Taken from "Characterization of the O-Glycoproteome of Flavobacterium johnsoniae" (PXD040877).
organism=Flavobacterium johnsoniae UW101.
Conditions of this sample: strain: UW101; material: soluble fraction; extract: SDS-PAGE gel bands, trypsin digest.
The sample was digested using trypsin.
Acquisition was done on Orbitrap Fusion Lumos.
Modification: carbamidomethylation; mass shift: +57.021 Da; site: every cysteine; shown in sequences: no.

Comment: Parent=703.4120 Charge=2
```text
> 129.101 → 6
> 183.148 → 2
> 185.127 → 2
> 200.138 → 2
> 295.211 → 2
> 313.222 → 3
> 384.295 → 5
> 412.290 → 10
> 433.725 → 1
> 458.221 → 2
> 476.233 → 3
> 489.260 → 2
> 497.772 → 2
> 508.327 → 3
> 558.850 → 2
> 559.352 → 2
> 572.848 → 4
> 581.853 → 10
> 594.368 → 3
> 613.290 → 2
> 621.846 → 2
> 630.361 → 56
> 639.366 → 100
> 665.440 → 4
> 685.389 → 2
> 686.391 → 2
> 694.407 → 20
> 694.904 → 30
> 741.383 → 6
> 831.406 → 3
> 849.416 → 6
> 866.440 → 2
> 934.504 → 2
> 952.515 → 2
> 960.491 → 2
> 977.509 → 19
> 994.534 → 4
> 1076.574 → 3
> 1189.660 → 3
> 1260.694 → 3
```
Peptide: KALVPRPPREDK
Confidence: almost certain, 99%
Modifications: none
Elemental formula: C62H108N20O17
Calculated monoisotopic mass: 1404.8201 Da
Matched intensity: 86%
Source protein: Polyribonucleotide nucleotidyltransferase (pnp, A5FJZ1)
Location: 701-712
Residues whose order the peaks leave open: P5-R6, P7-R9
Peaks accounted for: 639.366 y11++; 630.361 b11++; 694.904 parent-NH3++; 694.407 parent-H2O++; 977.509 y8-NH3; 412.290 b4; 129.101 y1-H2O; 741.383 y6; 384.295 a4; 665.440 b6; 572.848 b10++; 994.534 y8; 1076.574 y9-NH3; 1260.694 y11-NH3; 508.327 b9++; 313.222 b3; 1189.660 y10-NH3; 497.772 y8++; 621.846 b11-NH3++; 295.211 b3-H2O; 200.138 b2; 489.260 y8-NH3++; 185.127 AL internal